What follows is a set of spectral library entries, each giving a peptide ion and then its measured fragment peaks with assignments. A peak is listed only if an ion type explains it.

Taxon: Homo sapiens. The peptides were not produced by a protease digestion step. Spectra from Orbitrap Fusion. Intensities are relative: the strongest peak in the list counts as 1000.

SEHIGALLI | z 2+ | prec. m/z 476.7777
110.071 163 imm(H)
132.102 329 y1
251.151 66 int(HI)
336.131 148 b3-18
354.141 508 b3
467.225 248 b4
524.248 241 b5
567.289 289 a6
577.272 59 b6-18
595.285 1000 b6
680.374 104 a7
708.368 451 b7
Conf.: very high

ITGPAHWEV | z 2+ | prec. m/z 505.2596
110.071 481 imm(H)
118.086 147 y1
159.092 135 imm(W)
187.144 1000 a2
197.129 148 b2-18
215.139 354 b2
306.156 224 int(PAH)
363.178 576 int(GPAH)
433.209 127 y3
435.178 158 int(HWE-18)
453.188 171 int(HWE)
492.237 198 int(PAHW)
570.267 773 y4
621.279 201 int(PAHWE)
641.305 126 y5
738.357 413 y6
777.367 157 y7-18
795.379 956 y7
878.414 177 y8-18
896.427 853 y8
Conf.: very high

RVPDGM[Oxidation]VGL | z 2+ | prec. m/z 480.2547
129.102 56 int(VG-28)
132.102 171 y1
157.097 49 int(VG)
189.124 210 y2
228.182 49 a2
256.177 76 b2
336.662 96 b6(2+)
468.257 255 b4
525.279 892 b5
608.317 277 b6-64
654.304 74 b6-18
672.315 1000 b6
707.383 40 b7-64
743.386 329 a7
764.406 177 b8-64
771.383 100 b7
828.403 160 b8
Conf.: very high

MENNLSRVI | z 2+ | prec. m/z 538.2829
104.053 248 imm(M)
229.095 66 int(NN)
233.096 272 a2
261.091 127 b2
408.237 60 y7(2+)
474.304 451 y4
587.390 222 y5
701.429 380 y6
798.452 183 y7-17
815.476 1000 y7
926.510 69 y8-18
927.496 107 y8-17
944.524 367 y8
Conf.: very high

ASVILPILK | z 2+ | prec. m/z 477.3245
129.103 345 y1-18
130.087 42 y1-17
141.066 39 b2-18
147.113 65 y1
159.077 91 b2
159.113 176 int(SV-28)
183.149 217 int(LP-28)
185.165 167 int(VI-28)
187.108 64 int(SV)
199.181 47 int(IL-28)
211.145 374 int(LP)
213.160 83 int(VI)
227.176 98 int(IL)
240.135 196 b3-18
242.187 61 y2-18
258.145 40 b3
260.197 263 y2
324.229 366 int(ILP)
373.281 55 y3
437.313 124 int(ILPI)
470.335 1000 y4
583.419 424 y5
696.505 461 y6
795.573 105 y7
Conf.: very high